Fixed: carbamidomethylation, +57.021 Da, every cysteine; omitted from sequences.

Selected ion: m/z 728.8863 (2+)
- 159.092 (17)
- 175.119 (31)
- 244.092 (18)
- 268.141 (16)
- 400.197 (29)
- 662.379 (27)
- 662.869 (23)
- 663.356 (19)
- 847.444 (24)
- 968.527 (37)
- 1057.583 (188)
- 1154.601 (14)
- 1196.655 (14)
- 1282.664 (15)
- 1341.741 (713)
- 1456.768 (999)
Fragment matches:
y1	175.119
y7	847.444
y9	1057.583
y11	1341.741
b2	244.092
b3	400.197
b9	968.527
b10	1154.601
b11	1282.664
y10-NH3	1196.655
y11-H2O²⁺	662.379
y11-NH3²⁺	662.869
p	1456.768
W immonium	159.092
Suggested sequence: DQRPISTVAWQR
Chance of being right: 99%
Calculated mass: 1455.7583 Da
Share of listed intensity explained: 98%
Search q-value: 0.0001
Species: Trichoplusia ni

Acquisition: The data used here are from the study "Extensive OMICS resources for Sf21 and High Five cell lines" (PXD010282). The study covers Spodoptera frugiperda and Trichoplusia ni. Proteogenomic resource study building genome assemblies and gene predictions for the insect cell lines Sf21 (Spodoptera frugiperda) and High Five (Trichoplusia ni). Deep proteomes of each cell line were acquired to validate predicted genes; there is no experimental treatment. Sample details: strain: High Five; material: cells; extract: tryptic peptides, high pH reversed-phase prefractionated; method: MaxQuant Andromeda peak list, HCD FTMS. Digestion was done with trypsin. These are deconvoluted peaks, so an ion of higher charge, the precursor included, can appear at its 1+ m/z.